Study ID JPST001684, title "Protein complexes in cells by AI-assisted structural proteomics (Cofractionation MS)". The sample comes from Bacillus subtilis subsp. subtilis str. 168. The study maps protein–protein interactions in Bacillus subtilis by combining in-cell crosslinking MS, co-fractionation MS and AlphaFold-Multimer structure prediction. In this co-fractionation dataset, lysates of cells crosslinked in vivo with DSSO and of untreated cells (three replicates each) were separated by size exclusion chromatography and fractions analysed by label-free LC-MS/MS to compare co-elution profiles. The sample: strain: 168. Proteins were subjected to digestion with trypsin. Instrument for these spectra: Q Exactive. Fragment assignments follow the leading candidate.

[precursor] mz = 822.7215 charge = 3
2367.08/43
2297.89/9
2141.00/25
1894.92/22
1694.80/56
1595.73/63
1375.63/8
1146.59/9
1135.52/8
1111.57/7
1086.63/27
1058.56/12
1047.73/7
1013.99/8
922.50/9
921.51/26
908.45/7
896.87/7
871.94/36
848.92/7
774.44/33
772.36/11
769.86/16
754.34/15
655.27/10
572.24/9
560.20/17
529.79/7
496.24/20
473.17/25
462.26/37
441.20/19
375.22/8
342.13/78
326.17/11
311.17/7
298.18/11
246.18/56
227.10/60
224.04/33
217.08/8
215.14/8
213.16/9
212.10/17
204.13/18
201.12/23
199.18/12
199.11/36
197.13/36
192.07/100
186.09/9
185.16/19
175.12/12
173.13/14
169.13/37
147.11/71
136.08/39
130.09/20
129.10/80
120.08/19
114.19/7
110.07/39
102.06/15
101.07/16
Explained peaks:
ion	m/z
immonium Q	101.07
immonium E	102.06
immonium H	110.07
immonium F	120.08
y1-H2O	129.10
y1-NH3	130.09
immonium Y	136.08
y1	147.11
a2	169.13
int(SI-CO)	173.13
int(IV-CO)	185.16
b2	197.13
int(PE-CO)	199.11
int(SI)	201.12
int(IV)	213.16
int(SE)	217.08
int(PE)	227.10
y2	246.18
a3	298.18
b3	326.17
int(PED)	342.13
y3	375.22
b4	441.20
y4	462.26
int(PEDM)	473.17
y9 2+	529.79
int(PEDMS)	560.20
b5	572.24
b7-H2O	754.34
y13 2+	769.86
b7	772.36
y7	774.44
y8	921.51
y9	1058.56
y20 2+	1135.52
y14	1595.73
y15	1694.80
y17	1894.92
y19	2141.00
y21	2367.08
Putative peptide: VPEDMSIVGYDDSHFAQISEVK - very high
Modifications: none
Calculated monoisotopic mass: 2465.1421 Da
Mass error: +0.2 ppm
Matched intensity: 74%
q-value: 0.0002
Precursor neutral mass: 2465.143 Da